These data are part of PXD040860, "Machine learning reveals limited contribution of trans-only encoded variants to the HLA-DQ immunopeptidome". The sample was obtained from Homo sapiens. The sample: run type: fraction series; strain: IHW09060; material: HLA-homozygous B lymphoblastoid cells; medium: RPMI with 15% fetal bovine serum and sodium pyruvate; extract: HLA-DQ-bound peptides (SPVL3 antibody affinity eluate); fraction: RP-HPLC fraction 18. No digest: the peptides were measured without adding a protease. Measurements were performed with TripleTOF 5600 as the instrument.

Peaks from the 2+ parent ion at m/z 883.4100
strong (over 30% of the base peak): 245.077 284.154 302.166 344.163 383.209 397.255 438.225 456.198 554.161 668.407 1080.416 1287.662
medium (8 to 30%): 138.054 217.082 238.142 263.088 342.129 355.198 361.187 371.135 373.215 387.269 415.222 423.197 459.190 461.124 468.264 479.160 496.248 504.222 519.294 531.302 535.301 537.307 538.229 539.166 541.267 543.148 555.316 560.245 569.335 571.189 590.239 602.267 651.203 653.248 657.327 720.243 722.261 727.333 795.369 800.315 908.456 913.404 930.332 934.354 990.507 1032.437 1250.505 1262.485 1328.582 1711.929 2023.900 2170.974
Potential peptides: {"ISTIATVEETNQTDED": "strong"}
Chemical formula: C71H116N18O34; Theoretical neutral mass: 1764.7901 Da; Precursor error: +8.7 ppm; Intensity explained: 36%; Bonds covered: 4 of 15; Source protein: Interferon alpha/beta receptor 1 (IFNAR1, P17181); Location: 508-523; Measured neutral mass: 1764.805 Da
Ion assignments:
245.08  y2-H2O
284.15  b3-H2O
344.16  int. TNQ
668.41  b7-H2O
1287.66  b12
302.17  b3
397.26  b4-H2O
1080.42  y9
468.26  b5-H2O
373.22  int. STIA
263.09  y2
1262.49  y11-H2O
934.35  y8-NH3
569.34  b6-H2O
479.16  y4
459.19  int. NQTD